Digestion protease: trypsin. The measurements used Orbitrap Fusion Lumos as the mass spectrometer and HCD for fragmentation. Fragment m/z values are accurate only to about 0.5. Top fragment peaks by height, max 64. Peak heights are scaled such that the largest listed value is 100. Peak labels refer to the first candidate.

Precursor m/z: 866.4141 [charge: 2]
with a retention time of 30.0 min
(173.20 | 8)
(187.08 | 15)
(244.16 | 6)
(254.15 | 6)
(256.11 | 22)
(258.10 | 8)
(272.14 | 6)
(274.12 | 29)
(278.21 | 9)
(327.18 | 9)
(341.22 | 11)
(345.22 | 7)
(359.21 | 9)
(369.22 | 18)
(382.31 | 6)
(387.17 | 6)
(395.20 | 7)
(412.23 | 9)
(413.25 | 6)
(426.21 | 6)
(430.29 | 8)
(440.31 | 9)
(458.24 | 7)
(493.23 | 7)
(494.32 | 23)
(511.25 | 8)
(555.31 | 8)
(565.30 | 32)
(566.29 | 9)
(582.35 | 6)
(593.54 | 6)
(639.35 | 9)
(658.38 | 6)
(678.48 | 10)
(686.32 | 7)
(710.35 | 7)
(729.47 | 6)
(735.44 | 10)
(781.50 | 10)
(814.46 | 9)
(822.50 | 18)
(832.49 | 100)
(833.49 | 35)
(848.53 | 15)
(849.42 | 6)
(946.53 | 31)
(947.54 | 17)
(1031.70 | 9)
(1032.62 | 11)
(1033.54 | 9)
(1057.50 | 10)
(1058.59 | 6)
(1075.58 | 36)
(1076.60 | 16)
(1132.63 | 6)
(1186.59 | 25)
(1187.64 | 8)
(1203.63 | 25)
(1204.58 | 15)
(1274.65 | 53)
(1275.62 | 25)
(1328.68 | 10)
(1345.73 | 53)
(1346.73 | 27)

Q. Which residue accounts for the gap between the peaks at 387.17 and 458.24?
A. Between the peaks lies a gap of 71.07, matching alanine (A), for which the residue mass is 71.04.

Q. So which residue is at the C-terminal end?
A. Lysine, K.

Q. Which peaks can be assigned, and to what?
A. 278.21 [y2], 494.32 [y4], 565.30 [y5], 678.48 [y6], 735.44 [y7], 832.49 [y8], 946.53 [y9], 1075.58 [y10], 1203.63 [y11], 1274.65 [y12], 1345.73 [y13], 187.08 [b2], 274.12 [b3], 387.17 [b4], 458.24 [b5], 814.46 [y8-H2O], 1057.50 [y10-H2O], 1186.59 [y11-NH3], 1328.68 [y13-NH3], 256.11 [b3-H2O], 369.22 [b4-H2O], 440.31 [b5-H2O], 511.25 [b6-H2O], 639.35 [b7-H2O], 359.21 [a4], 430.29 [a5], 566.29 [y5 M+1], 833.49 [y8 M+1], 947.54 [y9 M+1], 1076.60 [y10 M+1], 1187.64 [y11-NH3 M+1], 1204.58 [y11 M+1], 1275.62 [y12 M+1], 1346.73 [y13 M+1]

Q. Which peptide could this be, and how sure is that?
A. GESIAAQENPGLASEMK
Match probability: 0.99

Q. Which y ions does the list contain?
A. y2, y4, y5, y6, y7, y8, y9, y10, y11, y12 and y13.

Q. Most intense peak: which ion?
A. m/z: 832.49 | Ion: y8 | Description: the last 8 residues (PGLASEMK), charge 1+

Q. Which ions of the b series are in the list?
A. b2, b3, b4 and b5.